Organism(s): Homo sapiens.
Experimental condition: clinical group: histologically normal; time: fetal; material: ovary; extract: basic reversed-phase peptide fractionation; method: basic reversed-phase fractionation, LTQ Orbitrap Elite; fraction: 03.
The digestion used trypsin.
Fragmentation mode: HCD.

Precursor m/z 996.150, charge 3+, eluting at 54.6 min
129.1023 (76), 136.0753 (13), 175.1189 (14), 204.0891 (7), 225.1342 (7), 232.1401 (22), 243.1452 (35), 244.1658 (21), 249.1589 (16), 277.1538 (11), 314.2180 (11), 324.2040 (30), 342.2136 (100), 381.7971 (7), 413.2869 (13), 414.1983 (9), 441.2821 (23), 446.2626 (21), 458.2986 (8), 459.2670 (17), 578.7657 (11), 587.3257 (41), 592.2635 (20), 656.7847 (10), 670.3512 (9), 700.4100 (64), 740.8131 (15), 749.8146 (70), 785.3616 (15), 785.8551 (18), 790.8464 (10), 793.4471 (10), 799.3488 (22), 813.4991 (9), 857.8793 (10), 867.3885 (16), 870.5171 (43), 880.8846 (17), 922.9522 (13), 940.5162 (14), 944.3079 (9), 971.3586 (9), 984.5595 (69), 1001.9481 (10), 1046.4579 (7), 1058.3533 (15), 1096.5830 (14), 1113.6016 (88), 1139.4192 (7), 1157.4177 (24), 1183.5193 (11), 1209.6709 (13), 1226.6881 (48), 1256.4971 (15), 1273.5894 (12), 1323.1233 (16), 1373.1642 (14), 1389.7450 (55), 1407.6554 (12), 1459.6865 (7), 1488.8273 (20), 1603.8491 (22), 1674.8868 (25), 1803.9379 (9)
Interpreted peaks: 136.0753: Y immonium; 175.1189: y_1; 225.1342: b_3-H2O; 232.1401: y_2; 243.1452: b_3; 249.1589: int. YI-CO; 277.1538: int. YI; 314.2180: a_4; 324.2040: b_4-H2O; 342.2136: b_4; 413.2869: a_5; 414.1983: int. IENG; 441.2821: b_5; 459.2670: y_4; 587.3257: y_5; 592.2635: b_11++; 656.7847: b_12++; 670.3512: b_7; 700.4100: y_6; 740.8131: b_14-H2O++; 749.8146: b_14++; 799.3488: b_15++; 813.4991: y_7; 870.5171: y_8; 880.8846: b_16++; 984.5595: y_9; 1001.9481: b_18++; 1046.4579: b_10; 1096.5830: y_10-NH3; 1113.6016: y_10; 1183.5193: b_11; 1209.6709: y_11-NH3; 1226.6881: y_11; 1273.5894: y_22++; 1323.1233: y_23++; 1389.7450: y_12; 1488.8273: y_13; 1603.8491: y_14; 1674.8868: y_15; 1803.9379: y_16
Best hit: GGKVVNDDC(cam)THEADVYIENGIIQQVGR (99%)
PTMs: carbamidomethylation on C9
Share of listed intensity explained: 74%
Source protein: Dihydropyrimidinase-related protein 5 (DPYSL5, Q9BPU6)
Location: 14-40
Species: Homo sapiens
Precursor neutral mass: 2985.428 Da
Residues whose order the peaks leave open: G1-K3, N6-D7, D8-T10, Q24-V25